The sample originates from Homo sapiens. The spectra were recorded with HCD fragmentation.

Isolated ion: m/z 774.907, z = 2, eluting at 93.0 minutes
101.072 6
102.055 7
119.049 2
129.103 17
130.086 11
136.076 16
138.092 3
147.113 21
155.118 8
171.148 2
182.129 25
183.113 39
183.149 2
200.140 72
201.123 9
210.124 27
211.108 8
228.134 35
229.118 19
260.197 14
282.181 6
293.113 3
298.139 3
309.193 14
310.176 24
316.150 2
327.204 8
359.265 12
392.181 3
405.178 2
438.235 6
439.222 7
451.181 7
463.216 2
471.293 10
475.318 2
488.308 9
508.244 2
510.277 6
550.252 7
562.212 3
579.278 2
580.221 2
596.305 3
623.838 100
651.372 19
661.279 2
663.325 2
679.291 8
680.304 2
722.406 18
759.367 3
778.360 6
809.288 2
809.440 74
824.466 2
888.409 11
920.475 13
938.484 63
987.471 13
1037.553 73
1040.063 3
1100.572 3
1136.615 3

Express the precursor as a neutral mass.
The calculation (m/z − 1.00728) × 2 returns 1547.799 Da.

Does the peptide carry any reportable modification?
Yes. What should be reported: oxidation on M3.

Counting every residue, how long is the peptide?
13 amino acid residues.

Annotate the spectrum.
102.055 -> imm E | 129.103 -> y1-H2O | 130.086 -> y1-NH3 | 136.076 -> imm Y | 147.113 -> y1 | 260.197 -> y2 | 298.139 -> internal VES-H2O | 316.150 -> internal VES | 359.265 -> y3 | 392.181 -> internal YEV | 451.181 -> internal ESAY | 463.216 -> internal AYEV | 488.308 -> y4 | 510.277 -> y9-H2O++ | 651.372 -> y5 | 722.406 -> y6 | 809.440 -> y7 | 920.475 -> y8-H2O | 938.484 -> y8 | 1037.553 -> y9 | 1136.615 -> y10

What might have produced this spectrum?
HKM[+15.9949]VVESAYEVIK [98%]

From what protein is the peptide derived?
L-lactate dehydrogenase B chain (LDHB, P07195), residues 232 to 244.

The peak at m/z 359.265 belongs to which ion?
m/z 359.265, ion y3, the last 3 residues (VIK), charge 1+.

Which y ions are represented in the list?
y1, y2, y3, y4, y5, y6, y7, y8, y9 and y10.